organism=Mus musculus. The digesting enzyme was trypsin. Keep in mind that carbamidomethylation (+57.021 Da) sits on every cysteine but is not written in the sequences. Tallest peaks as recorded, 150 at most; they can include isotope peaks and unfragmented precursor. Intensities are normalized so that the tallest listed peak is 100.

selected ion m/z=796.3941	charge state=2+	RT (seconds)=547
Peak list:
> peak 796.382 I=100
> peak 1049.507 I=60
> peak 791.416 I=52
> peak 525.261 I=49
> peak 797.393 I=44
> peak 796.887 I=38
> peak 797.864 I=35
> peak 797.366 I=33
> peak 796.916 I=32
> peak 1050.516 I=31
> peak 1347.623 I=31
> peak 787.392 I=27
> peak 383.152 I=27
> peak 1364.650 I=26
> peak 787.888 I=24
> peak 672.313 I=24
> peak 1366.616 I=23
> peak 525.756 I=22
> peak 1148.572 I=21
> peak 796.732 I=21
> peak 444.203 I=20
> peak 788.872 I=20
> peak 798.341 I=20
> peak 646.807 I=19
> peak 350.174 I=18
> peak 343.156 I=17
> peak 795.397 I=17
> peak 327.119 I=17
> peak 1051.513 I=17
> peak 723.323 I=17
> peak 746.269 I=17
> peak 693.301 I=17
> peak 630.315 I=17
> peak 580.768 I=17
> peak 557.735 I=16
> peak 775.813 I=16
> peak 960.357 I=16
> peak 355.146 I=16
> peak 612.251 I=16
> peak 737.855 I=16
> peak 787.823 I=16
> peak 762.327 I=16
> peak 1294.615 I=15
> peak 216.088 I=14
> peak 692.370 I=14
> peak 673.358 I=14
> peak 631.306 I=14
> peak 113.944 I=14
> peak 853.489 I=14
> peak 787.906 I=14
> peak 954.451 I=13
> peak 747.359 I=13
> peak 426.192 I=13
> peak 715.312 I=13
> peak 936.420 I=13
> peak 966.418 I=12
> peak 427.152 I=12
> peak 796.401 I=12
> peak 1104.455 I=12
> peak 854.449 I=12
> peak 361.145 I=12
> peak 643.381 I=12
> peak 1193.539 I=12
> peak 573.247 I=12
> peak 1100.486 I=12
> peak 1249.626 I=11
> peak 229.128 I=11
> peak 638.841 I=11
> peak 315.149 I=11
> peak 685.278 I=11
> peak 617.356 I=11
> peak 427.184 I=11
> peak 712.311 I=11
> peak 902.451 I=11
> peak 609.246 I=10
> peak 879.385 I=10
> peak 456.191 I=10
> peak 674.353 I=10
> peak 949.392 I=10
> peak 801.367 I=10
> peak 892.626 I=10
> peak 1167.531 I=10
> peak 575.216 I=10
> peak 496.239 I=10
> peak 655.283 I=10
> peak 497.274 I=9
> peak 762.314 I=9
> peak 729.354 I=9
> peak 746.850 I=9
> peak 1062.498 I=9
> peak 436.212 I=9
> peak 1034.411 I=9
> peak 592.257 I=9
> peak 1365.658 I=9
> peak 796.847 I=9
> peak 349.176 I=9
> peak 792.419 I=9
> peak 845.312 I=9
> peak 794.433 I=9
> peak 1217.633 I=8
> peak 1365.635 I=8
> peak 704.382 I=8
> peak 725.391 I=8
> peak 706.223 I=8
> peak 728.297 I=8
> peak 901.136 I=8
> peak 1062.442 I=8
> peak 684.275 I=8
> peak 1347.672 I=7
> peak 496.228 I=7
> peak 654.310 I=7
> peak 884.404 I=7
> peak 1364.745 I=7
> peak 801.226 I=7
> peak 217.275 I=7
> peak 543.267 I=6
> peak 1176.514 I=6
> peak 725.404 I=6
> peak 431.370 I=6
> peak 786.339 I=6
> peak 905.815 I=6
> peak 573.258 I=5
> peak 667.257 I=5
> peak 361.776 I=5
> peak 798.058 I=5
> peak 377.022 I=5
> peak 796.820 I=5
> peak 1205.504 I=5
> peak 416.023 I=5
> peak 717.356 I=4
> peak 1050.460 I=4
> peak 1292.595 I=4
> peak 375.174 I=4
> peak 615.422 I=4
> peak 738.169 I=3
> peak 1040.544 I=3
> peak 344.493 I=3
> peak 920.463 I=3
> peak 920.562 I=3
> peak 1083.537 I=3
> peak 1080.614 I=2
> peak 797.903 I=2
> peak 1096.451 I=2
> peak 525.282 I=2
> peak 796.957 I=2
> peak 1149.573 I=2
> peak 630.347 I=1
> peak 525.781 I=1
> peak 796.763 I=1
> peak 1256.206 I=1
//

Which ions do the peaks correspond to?
ion	m/z
b3	343.156
b4-H2O	426.192
b4-NH3	427.184
b4	444.203
y9++	525.261
b5	543.267
y5	617.356
b6-H2O	654.310
b6-NH3	655.283
b6	672.313
y6	704.382
y13-H2O++	737.855
y13++	746.850
prec-H2O++	787.392
prec-H2O++ 13C	787.888
y7	791.416
y7 13C	792.419
prec++	796.382
b7	801.367
y8-H2O	902.451
y8	920.463
y9	1049.507
y9 13C	1050.516
y9 13C2	1051.513
b10	1104.455
y10	1148.572
y10 13C	1149.573
y11	1249.626
y12-NH3	1347.623
y12	1364.650
y12 13C	1365.658

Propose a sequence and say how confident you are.
VQDTVEESSESILR (almost certain)

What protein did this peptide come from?
Tyrosine-protein phosphatase non-receptor type 2 (Ptpn2, Q06180), residues 332 to 345.

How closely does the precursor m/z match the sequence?
Taking 796.3941 as the calculated m/z, the error equals 0.0 ppm.